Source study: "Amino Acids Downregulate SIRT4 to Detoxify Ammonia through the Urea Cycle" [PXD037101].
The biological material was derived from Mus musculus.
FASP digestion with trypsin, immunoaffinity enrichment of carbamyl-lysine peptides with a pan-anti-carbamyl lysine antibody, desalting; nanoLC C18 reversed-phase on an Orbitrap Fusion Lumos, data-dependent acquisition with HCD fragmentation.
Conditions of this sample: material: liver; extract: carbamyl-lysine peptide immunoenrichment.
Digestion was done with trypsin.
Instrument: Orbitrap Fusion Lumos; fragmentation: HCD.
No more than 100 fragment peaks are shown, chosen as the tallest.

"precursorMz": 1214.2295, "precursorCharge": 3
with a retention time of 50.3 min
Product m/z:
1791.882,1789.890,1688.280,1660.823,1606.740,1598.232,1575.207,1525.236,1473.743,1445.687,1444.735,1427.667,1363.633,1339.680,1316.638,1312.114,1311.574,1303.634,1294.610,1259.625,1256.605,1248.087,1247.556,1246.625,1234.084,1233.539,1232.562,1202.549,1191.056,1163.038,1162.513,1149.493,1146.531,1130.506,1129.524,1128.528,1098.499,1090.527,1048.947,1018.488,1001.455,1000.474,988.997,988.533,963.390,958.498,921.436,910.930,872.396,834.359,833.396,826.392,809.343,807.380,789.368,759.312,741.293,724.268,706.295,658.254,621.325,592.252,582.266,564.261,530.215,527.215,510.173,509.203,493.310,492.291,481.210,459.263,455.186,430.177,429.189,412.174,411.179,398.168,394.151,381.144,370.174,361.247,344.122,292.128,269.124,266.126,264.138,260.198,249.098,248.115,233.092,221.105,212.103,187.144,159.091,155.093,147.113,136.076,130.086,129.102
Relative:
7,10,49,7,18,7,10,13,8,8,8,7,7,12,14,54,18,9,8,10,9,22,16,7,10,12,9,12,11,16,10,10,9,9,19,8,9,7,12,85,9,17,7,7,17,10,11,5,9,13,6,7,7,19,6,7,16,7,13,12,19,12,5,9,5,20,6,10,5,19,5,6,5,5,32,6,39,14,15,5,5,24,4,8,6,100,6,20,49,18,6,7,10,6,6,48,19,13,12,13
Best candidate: HQYYNQEWTLWDRFEVQ[+0.9840]GLQPNGEEMTLK
Confidence in the match: 0.99
Next best: none found
Modified residues: deamidation on Q17 | Molecular formula: C164H234N42O51S | Theoretical neutral mass: 3639.6729 Da | Mass error: -1.7 ppm | Share of listed intensity explained: 68% | Backbone bonds with an ion: 23 of 28 | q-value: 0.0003 | Taxon: Mus musculus | Measured neutral mass: 3639.667 Da
Peak labels:
- b2, 266.126
- y9, 1018.488
- b20^2, 1312.114
- b2-NH3, 249.098
- y27^2, 1688.280
- b3-H2O, 411.179
- b3, 429.189
- y3, 361.247
- b19^2, 1248.087
- y2, 260.198
- y10-NH3, 1129.524
- y7, 807.380
- y4, 492.291
- y1, 147.113
- y5, 621.325
- y26^2, 1606.740
- b2-H2O, 248.115
- b7, 963.390
- y9-H2O, 1000.474
- b17^2, 1163.038
- y12, 1316.638
- int(PNGE), 398.168
- b6, 834.359
- y1-H2O, 129.102
- immonium Y, 136.076
- b5, 706.295
- y25^2, 1525.236
- int(PNGEEM), 658.254
- b15^2, 1048.947
- y1-NH3, 130.086
- b4, 592.252
- y8, 921.436
- y11, 1259.625
- b8, 1149.493
- int(PN), 212.103
- b25^2, 1575.207
- b16^2, 1098.499
- y10, 1146.531
- a4, 564.261
- y9-NH3, 1001.455
- y10-H2O, 1128.528
- y13, 1445.687
- int(QY), 292.128
- y21^2, 1246.625
- y17^2, 988.997
- y13-H2O, 1427.667
- b10, 1363.633
- y26-NH3^2, 1598.232
- y7-H2O, 789.368
- int(PNG), 269.124
- immonium W, 159.091
- y16^2, 910.930